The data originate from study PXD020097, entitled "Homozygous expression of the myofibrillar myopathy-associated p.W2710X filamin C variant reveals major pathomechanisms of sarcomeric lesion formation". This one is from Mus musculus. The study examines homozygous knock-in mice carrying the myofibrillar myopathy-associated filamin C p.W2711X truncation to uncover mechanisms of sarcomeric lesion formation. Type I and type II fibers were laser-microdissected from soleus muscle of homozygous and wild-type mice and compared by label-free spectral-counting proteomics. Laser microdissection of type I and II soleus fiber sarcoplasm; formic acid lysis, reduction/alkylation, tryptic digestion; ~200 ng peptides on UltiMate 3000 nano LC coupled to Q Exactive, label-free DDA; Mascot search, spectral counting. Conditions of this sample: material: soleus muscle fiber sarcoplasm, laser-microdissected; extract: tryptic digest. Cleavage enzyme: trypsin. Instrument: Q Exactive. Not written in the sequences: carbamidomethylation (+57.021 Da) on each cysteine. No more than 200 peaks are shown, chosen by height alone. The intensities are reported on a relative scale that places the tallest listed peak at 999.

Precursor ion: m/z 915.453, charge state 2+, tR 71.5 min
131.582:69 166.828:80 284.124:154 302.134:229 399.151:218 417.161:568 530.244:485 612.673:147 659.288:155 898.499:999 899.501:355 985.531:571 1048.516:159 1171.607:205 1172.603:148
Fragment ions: {"284.124": "b3-H2O+", "302.134": "b3+", "399.151": "b4-H2O+", "417.161": "b4+", "530.244": "b5+", "659.288": "b6+", "898.499": "y9+", "899.501": "y9+ isotope", "985.531": "y10+", "1171.607": "y11+", "1172.603": "y11+ isotope"}
Plausible peptides:
- (+27.99)-SSVDLEWSPPLKDGGSK	0.40
Observed mass: 1828.891 Da